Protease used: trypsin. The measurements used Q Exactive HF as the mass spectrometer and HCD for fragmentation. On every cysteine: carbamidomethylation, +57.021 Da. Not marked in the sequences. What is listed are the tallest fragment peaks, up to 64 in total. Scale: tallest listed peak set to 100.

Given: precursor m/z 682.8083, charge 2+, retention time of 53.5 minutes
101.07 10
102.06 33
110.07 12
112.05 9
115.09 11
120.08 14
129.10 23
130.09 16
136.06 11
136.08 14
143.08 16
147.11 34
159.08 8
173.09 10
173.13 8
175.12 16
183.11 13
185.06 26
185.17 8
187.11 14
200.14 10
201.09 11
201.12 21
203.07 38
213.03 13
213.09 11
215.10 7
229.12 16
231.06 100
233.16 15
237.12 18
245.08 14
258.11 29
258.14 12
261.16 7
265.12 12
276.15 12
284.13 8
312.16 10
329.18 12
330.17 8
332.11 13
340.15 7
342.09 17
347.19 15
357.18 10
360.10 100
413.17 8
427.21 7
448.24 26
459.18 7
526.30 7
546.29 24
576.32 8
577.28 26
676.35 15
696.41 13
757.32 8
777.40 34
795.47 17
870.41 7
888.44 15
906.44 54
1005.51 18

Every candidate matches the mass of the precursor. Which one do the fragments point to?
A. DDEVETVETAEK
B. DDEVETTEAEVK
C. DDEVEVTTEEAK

Answer: A

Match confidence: 99%
Fragment ions:
Imm-E: 102.06
y1-H2O: 129.10
y1-NH3: 130.09
y1: 147.11
internal-TA: 173.09
internal-TV-CO: 173.13
internal-TV-H2O: 183.11
internal-AE: 201.09
internal-TV: 201.12
a2: 203.07
internal-EV: 229.12
b2: 231.06
internal-DE: 245.08
y2-H2O: 258.14
y2: 276.15
y3-H2O: 329.18
y3-NH3: 330.17
a3: 332.11
b3-H2O: 342.09
y3: 347.19
b3: 360.10
y4: 448.24
b4: 459.18
y5: 577.28
y6: 676.35
y7: 777.40
y8-H2O: 888.44
y8: 906.44
y9: 1005.51